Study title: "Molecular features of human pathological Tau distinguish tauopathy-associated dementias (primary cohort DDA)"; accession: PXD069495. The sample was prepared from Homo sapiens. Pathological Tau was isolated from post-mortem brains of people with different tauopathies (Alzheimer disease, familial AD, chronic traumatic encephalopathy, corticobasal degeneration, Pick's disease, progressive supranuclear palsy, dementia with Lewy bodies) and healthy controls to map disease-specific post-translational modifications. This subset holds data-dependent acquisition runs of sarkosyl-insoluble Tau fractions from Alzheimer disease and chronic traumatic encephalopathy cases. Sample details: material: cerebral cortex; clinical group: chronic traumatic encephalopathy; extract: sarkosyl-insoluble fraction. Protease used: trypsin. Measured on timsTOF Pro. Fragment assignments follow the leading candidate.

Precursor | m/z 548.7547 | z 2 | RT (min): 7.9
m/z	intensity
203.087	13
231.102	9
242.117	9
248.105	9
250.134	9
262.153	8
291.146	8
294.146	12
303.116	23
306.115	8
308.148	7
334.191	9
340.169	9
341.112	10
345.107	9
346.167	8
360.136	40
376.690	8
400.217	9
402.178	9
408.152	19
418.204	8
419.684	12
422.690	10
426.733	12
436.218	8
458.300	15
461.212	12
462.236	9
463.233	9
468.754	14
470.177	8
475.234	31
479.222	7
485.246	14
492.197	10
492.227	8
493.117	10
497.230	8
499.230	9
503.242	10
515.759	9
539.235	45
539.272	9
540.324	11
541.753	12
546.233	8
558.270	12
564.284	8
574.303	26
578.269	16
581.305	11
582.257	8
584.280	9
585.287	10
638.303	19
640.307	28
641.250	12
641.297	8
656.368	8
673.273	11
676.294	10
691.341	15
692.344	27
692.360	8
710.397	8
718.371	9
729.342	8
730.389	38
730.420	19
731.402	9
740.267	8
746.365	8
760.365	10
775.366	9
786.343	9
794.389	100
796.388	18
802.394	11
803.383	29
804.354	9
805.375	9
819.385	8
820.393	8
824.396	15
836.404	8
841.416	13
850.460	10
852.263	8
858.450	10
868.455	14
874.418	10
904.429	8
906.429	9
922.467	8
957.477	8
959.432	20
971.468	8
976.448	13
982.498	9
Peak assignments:
- 294.146: y2
- 303.116: b2
- 360.136: b3
- 475.234: y4-64
- 539.235: y4
- 558.270: b5
- 574.303: y5-64
- 638.303: y5
- 794.389: y7
- 858.450: y8-64
Top candidate: C[+71.0371]QGVVC[+71.0371]AM[+15.9949]K, probability 0.98
Mods: propionamide on C1, propionamide on C6 and oxidation on M8
Molecular formula: C43H77N13O14S3
Calculated monoisotopic mass: 1095.4875 Da
Error: +6.7 ppm
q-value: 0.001
Precursor neutral mass: 1095.495 Da
Residues the ladder does not order: C1-Q2, C6-A7, M8-K9